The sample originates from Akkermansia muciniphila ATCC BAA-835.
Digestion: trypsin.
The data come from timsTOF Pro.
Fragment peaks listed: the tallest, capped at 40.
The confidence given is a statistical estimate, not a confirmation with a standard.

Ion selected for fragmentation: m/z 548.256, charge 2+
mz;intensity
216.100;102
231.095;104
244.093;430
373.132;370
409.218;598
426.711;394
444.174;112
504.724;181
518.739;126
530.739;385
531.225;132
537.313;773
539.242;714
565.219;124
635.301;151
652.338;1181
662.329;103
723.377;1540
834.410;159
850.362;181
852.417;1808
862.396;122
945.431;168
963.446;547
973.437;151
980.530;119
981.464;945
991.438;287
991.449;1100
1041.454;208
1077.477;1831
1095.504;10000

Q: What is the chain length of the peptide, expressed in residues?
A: Number of residues: 9.

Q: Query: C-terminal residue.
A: Arginine, symbol R.

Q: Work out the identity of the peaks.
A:
* 409.218 = y3+
* 537.313 = y4+
* 652.338 = y5+
* 723.377 = y6+
* 852.417 = y7+
* 426.711 = y7++
* 981.464 = y8+
* 244.093 = b2+
* 373.132 = b3+
* 444.174 = b4+
* 850.362 = b7+
* 834.410 = y7-H2O+
* 963.446 = y8-H2O+
* 216.100 = a2+
* 539.242 = precursor-H2O++
* 1095.504 = precursor+

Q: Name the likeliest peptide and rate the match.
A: NEEADKYAR, almost certain